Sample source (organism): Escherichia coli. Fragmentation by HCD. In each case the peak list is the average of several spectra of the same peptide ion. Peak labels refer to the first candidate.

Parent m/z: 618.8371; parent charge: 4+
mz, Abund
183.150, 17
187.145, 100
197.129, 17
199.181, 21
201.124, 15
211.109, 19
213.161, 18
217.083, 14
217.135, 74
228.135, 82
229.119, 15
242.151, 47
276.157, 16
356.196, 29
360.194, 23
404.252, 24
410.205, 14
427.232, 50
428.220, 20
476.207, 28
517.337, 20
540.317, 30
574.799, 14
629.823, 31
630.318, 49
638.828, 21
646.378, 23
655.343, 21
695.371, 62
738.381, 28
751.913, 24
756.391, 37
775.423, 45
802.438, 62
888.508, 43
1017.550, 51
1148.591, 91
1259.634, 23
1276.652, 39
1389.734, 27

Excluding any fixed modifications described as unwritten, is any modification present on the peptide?
No, there is none to report.

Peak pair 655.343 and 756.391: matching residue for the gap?
It works out to 101.048, which fits threonine (T) (residue mass 101.048).

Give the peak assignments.
276.157 (y2 +EK); 404.252 (y3 +K); 517.337 (y4 +L); 646.378 (y5 +E); 775.423 (y6 +E); 888.508 (y7 +I); 1017.550 (y8 +E); 1148.591 (y9 +M); 574.799 (y9 2+); 1276.652 (y10 +Q); 638.828 (y10 2+); 1389.734 (y11 +L); 695.371 (y11 2+); 751.913 (y12 2+ +L); 802.438 (y13 2+ +T); 228.135 (b2 +VQ); 356.196 (b3 +Q); 427.232 (b4 +A); 540.317 (b5 +I); 655.343 (b6 +D); 756.391 (b7 +T); 1259.634 (y10-NH3); 629.823 (y10-H2O 2+); 630.318 (y10-NH3 2+); 211.109 (b2-NH3); 410.205 (b4-NH3); 738.381 (b7-H2O); 201.124 (int(ID-CO)); 217.083 (int(DT)); 229.119 (int(ID)); 242.151 (int(LQ)); 428.220 (int(QAID))

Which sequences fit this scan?
VQQAIDTITLLQMEIEELKEK 99%

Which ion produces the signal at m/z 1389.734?
The peak at m/z 1389.734 is the ion y11, which here means the last 11 residues (LQMEIEELKEK), charge 1+.

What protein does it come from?
Cell division protein ZapB (zapB, P0AF36), residues 15 to 35.